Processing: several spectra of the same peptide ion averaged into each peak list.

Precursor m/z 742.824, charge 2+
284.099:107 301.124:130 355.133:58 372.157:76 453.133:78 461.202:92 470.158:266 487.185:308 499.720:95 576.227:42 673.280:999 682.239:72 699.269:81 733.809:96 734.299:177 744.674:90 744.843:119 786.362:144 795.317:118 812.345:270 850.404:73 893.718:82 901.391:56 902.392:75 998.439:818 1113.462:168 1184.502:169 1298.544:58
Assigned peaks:
* 461.202 = y4
* 576.227 = y5
* 673.280 = y6
* 786.362 = y7
* 901.391 = y8
* 998.439 = y9
* 499.720 = y9++
* 1113.462 = y10
* 1184.502 = y11
* 1298.544 = y12
* 301.124 = b2
* 372.157 = b3
* 487.185 = b4
* 699.269 = b6
* 812.345 = b7
* 284.099 = b2-NH3
* 355.133 = b3-NH3
* 470.158 = b4-NH3
* 682.239 = b6-NH3
* 795.317 = b7-NH3
* 733.809 = precursor-H2O++
* 734.299 = precursor-NH3++
Call: WNADPDIPDNDGR (0.99)
Intensity explained: 89%; Bonds covered: 9 of 12

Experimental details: The sample was sourced from Zea mays. The fragments were produced by CID.